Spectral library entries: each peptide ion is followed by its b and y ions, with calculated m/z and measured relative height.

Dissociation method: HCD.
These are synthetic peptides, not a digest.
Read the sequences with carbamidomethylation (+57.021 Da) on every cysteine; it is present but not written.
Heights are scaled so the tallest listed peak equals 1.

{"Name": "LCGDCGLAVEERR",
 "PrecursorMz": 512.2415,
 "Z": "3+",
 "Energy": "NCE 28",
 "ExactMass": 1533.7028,
 "peak_list": {"166.114": [0.010, "y2++"], "175.119": [0.010, "y1"], "274.122": [0.090, "b2"], "331.220": [0.010, "y2"], "465.262": [0.020, "y8++"], "545.277": [0.160, "y9++"], "602.791": [0.050, "y10++"], "631.301": [1.000, "y11++"], "711.317": [0.620, "y12++"]}}

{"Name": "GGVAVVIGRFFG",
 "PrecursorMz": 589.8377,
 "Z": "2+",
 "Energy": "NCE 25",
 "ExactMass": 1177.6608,
 "peak_list": {"214.119": [0.190, "b3"], "223.108": [0.090, "y2"], "285.156": [0.460, "b4"], "370.176": [0.030, "y3"], "384.224": [0.440, "b5"], "398.229": [0.030, "y7++"], "405.253": [0.110, "b9++"], "478.787": [0.030, "b10++"], "483.293": [0.280, "b6"], "526.277": [0.070, "y4"], "552.322": [0.010, "b11++"], "583.299": [0.590, "y5"], "596.377": [0.120, "b7"], "653.398": [0.020, "b8"], "696.383": [0.680, "y6"], "795.451": [1.000, "y7"], "809.499": [0.090, "b9"], "894.520": [0.370, "y8"], "956.568": [0.190, "b10"], "965.557": [0.160, "y9"]}}

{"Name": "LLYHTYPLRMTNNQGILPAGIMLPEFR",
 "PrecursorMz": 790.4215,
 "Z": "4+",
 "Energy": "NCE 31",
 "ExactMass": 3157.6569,
 "peak_list": {"175.119": [0.057, "y1"], "226.119": [0.333, "y3++"], "227.175": [0.057, "b2"], "274.645": [0.115, "y4++"], "322.187": [0.230, "y2"], "331.187": [0.034, "y5++"], "451.230": [0.034, "y3"], "527.298": [0.092, "b4"], "539.945": [0.069, "b13+++"], "548.283": [0.977, "y4"], "565.805": [0.379, "y10++"], "582.631": [0.023, "b14+++"], "601.638": [0.138, "b15+++"], "622.347": [0.080, "y11++"], "628.345": [0.103, "b5"], "661.367": [0.402, "y5"], "752.392": [0.069, "b12++"], "791.409": [0.345, "b6"], "792.407": [0.747, "y6"], "809.414": [0.103, "b13++"], "873.443": [0.149, "b14++"], "888.461": [0.057, "b7"], "901.954": [1.000, "b15++"], "905.491": [0.103, "y7"], "935.996": [0.046, "y17++"], "946.500": [0.011, "b25+++"], "958.496": [0.747, "b16++"], "962.513": [0.402, "y8"], "1001.545": [0.069, "b8"], "1015.038": [0.529, "b17++"], "1033.550": [0.172, "y9"], "1127.594": [0.161, "b20++"], "1130.603": [0.712, "y10"], "1184.136": [0.046, "b21++"], "1184.635": [0.092, "y21++"], "1243.687": [0.057, "y11"], "1288.687": [0.023, "b10"]}}

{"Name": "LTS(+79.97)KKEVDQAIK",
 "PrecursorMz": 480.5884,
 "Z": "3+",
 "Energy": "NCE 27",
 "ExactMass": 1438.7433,
 "peak_list": {"147.113": [1.000, "y1"], "215.139": [0.510, "b2"], "260.197": [0.240, "y2"], "319.667": [0.120, "b5++"], "331.234": [0.220, "y3"], "337.198": [0.080, "y6++"], "382.137": [0.140, "b3"], "384.189": [0.240, "b6++"], "459.293": [0.570, "y4"], "465.766": [0.120, "y8++"], "491.236": [0.190, "b8++"], "529.814": [0.590, "y9++"], "555.266": [0.090, "b9++"], "574.320": [0.720, "y5"], "590.784": [0.410, "b10++"], "613.313": [0.530, "y10++"], "638.327": [0.150, "b5"], "647.326": [0.160, "b11++"], "663.837": [0.540, "y11++"], "673.388": [0.600, "y6"], "802.430": [0.570, "y7"], "930.525": [0.510, "y8"]}}

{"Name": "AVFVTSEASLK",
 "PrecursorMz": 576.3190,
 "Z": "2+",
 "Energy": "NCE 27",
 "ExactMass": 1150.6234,
 "peak_list": {"147.113": [0.010, "y1"], "171.113": [0.250, "b2"], "318.181": [0.300, "b3"], "347.229": [0.030, "y3"], "368.198": [0.010, "y7++"], "417.250": [0.060, "b4"], "418.266": [0.040, "y4"], "491.266": [0.130, "y9++"], "518.297": [0.020, "b5"], "547.309": [0.040, "y5"], "634.341": [0.200, "y6"], "735.388": [1.000, "y7"], "834.457": [0.420, "y8"], "981.525": [0.740, "y9"]}}

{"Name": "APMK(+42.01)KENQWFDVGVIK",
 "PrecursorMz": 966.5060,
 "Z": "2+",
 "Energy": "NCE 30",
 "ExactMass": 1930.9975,
 "peak_list": {"147.113": [0.430, "y1"], "169.097": [0.260, "b2"], "260.197": [0.840, "y2"], "300.138": [0.110, "b3"], "359.265": [0.150, "y3"], "416.287": [1.000, "y4"], "470.243": [0.800, "b4"], "515.355": [0.920, "y5"], "578.284": [0.040, "b9++"], "598.338": [0.330, "b5"], "630.382": [0.320, "y6"], "709.332": [0.340, "b11++"], "727.381": [0.260, "b6"], "731.888": [0.140, "y12++"], "758.866": [0.120, "b12++"], "777.451": [0.320, "y7"], "787.377": [0.290, "b13++"], "816.941": [0.340, "y13++"], "836.911": [0.090, "b14++"], "841.424": [0.140, "b7"], "882.461": [0.110, "y14++"], "930.987": [0.380, "y15++"], "963.530": [0.350, "y8"], "969.482": [0.160, "b8"], "1091.588": [0.120, "y9"], "1155.562": [0.160, "b9"], "1205.631": [0.320, "y10"], "1302.630": [0.050, "b10"], "1334.674": [0.480, "y11"], "1417.657": [0.230, "b11"], "1462.769": [0.340, "y12"], "1516.725": [0.070, "b12"], "1672.815": [0.050, "b14"], "1763.915": [0.040, "y14"]}}

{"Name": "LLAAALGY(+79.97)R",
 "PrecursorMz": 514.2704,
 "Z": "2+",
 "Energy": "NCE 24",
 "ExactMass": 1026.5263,
 "peak_list": {"175.119": [0.010, "y1"], "227.175": [0.490, "b2"], "298.213": [0.240, "b3"], "330.149": [0.020, "y5++"], "365.668": [0.020, "y6++"], "369.250": [0.110, "b4"], "401.186": [0.070, "y7++"], "418.149": [0.040, "y2"], "440.287": [0.170, "b5"], "457.728": [0.040, "y8++"], "475.170": [0.450, "y3"], "553.371": [0.070, "b6"], "588.254": [0.350, "y4"], "659.291": [0.400, "y5"], "730.328": [0.360, "y6"], "801.365": [1.000, "y7"], "914.450": [0.060, "y8"]}}

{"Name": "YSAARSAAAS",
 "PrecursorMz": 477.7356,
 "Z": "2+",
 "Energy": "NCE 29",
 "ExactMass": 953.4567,
 "peak_list": {"106.050": [0.360, "y1"], "177.087": [0.250, "y2"], "251.103": [0.300, "b2"], "354.177": [0.070, "b7++"], "389.696": [0.080, "b8++"], "562.294": [0.070, "y6"], "633.331": [0.240, "y7"], "704.369": [1.000, "y8"], "707.347": [0.170, "b7"], "778.384": [0.870, "b8"], "791.401": [0.850, "y9"], "849.421": [0.460, "b9"]}}

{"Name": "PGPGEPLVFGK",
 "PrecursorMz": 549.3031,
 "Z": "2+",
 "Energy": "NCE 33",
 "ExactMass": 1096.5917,
 "peak_list": {"147.113": [0.120, "y1"], "155.081": [0.460, "b2"], "204.134": [0.370, "y2"], "252.134": [0.020, "b3"], "309.156": [0.070, "b4"], "330.708": [0.020, "y6++"], "351.203": [0.560, "y3"], "438.198": [0.330, "b5"], "450.271": [0.170, "y4"], "472.266": [0.990, "y9++"], "500.777": [0.100, "y10++"], "535.251": [0.020, "b6"], "563.355": [0.040, "y5"], "648.335": [0.120, "b7"], "660.408": [1.000, "y6"], "747.404": [0.140, "b8"], "789.451": [0.090, "y7"], "846.472": [0.410, "y8"], "894.472": [0.040, "b9"], "943.525": [0.290, "y9"], "951.493": [0.010, "b10"], "1000.546": [0.550, "y10"]}}

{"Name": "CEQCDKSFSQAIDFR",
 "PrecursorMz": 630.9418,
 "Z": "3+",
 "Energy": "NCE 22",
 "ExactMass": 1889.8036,
 "peak_list": {"290.081": [0.381, "b2"], "322.187": [0.857, "y2"], "418.139": [0.143, "b3"], "418.717": [0.190, "y7++"], "437.214": [0.238, "y3"], "454.665": [0.048, "b7++"], "528.200": [0.048, "b8++"], "550.298": [0.524, "y4"], "571.716": [0.190, "b9++"], "621.336": [0.810, "y5"], "635.745": [0.286, "b10++"], "657.328": [0.048, "y11++"], "671.264": [0.714, "b11++"], "727.806": [0.095, "b12++"], "737.343": [0.571, "y12++"], "749.394": [0.286, "y6"], "785.319": [0.667, "b13++"], "801.372": [1.000, "y13++"], "836.426": [0.333, "y7"], "865.894": [0.143, "y14++"], "908.324": [0.048, "b7"], "983.495": [0.095, "y8"], "1055.392": [0.095, "b8"], "1142.424": [0.095, "b9"]}}

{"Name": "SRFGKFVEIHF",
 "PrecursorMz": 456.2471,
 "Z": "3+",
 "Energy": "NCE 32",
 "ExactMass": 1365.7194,
 "peak_list": {"166.086": [1.000, "y1"], "244.140": [0.210, "b2"], "288.666": [0.050, "b5++"], "303.145": [0.940, "y2"], "362.200": [0.430, "b6++"], "391.209": [0.070, "b3"], "396.208": [0.020, "y6++"], "411.735": [0.110, "b7++"], "416.229": [0.240, "y3"], "448.230": [0.480, "b4"], "476.256": [0.140, "b8++"], "532.798": [0.140, "b9++"], "545.272": [0.480, "y4"], "562.300": [0.030, "y9++"], "576.325": [0.980, "b5"], "601.327": [0.220, "b10++"], "644.340": [0.500, "y5"], "723.394": [0.140, "b6"], "791.409": [0.120, "y6"], "822.462": [0.040, "b7"], "951.505": [0.160, "b8"], "1064.589": [0.050, "b9"]}}

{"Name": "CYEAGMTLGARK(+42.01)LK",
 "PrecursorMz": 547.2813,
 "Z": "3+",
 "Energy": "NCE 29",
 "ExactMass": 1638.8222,
 "peak_list": {"147.113": [0.070, "y1"], "260.197": [0.020, "y2"], "324.101": [0.170, "b2"], "357.735": [0.020, "y6++"], "414.277": [0.050, "y7++"], "453.144": [0.130, "b3"], "464.801": [0.110, "y8++"], "524.181": [0.020, "b4"], "530.321": [0.070, "y9++"], "558.832": [0.430, "y10++"], "586.404": [0.010, "y4"], "594.350": [0.650, "y11++"], "658.871": [1.000, "y12++"], "714.462": [0.180, "y6"], "740.403": [0.210, "y13++"], "827.546": [0.070, "y7"], "928.594": [0.090, "y8"], "1116.656": [0.020, "y10"]}}

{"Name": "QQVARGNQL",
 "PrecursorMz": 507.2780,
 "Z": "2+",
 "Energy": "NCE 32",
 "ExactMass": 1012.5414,
 "peak_list": {"132.102": [0.169, "y1"], "257.124": [0.068, "b2"], "260.160": [0.051, "y2"], "441.731": [0.271, "b8++"], "587.326": [0.085, "y5"], "658.363": [0.542, "y6"], "754.395": [0.153, "b7"], "757.432": [1.000, "y7"], "885.490": [0.085, "y8"]}}

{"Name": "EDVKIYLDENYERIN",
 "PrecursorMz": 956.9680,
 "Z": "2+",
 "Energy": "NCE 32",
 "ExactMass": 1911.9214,
 "peak_list": {"245.077": [0.350, "b2"], "344.145": [0.170, "b3"], "402.246": [0.080, "y3"], "472.240": [0.080, "b4"], "531.289": [0.040, "y4"], "585.324": [0.320, "b5"], "694.352": [0.040, "y5"], "748.388": [0.080, "b6"], "785.399": [0.120, "y12++"], "808.395": [0.120, "y6"], "834.399": [0.030, "b13++"], "834.933": [0.060, "y13++"], "861.472": [0.020, "b7"], "937.437": [0.310, "y7"], "976.499": [0.020, "b8"], "1052.464": [0.370, "y8"], "1165.548": [0.380, "y9"], "1328.612": [1.000, "y10"], "1441.696": [0.490, "y11"], "1569.791": [0.050, "y12"]}}